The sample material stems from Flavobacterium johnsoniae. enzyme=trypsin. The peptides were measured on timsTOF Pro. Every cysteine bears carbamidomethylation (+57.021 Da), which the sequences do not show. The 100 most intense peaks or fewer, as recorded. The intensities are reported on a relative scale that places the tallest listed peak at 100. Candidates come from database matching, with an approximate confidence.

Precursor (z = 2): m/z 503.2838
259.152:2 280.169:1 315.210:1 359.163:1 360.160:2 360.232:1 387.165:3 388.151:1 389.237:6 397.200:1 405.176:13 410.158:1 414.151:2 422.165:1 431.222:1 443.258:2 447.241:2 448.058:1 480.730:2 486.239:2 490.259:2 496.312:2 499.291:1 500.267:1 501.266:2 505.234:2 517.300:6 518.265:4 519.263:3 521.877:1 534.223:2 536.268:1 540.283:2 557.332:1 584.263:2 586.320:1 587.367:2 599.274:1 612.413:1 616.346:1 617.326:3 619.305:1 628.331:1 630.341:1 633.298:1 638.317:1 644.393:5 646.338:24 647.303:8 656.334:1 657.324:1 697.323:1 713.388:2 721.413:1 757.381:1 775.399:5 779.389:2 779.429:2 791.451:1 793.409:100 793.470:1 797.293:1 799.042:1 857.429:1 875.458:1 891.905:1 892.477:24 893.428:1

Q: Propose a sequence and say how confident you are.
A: LVFEQIEK
Estimated confidence: firm, 99%

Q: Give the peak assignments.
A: y4^2+ 259.15, b3 360.23, internal-FEQ-18 387.17, y3 389.24, y6^2+ 397.20, internal-FEQ 405.18, y4-18 499.29, y4-17 500.27, y4 517.30, b5 617.33, y5-18 628.33, y5 646.34, b6-17 713.39, y6-18 775.40, y6 793.41, y7-17 875.46, y7 892.48

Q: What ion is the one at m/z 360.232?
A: m/z 360.232 = b3; the first 3 residues (LVF), charge 1+.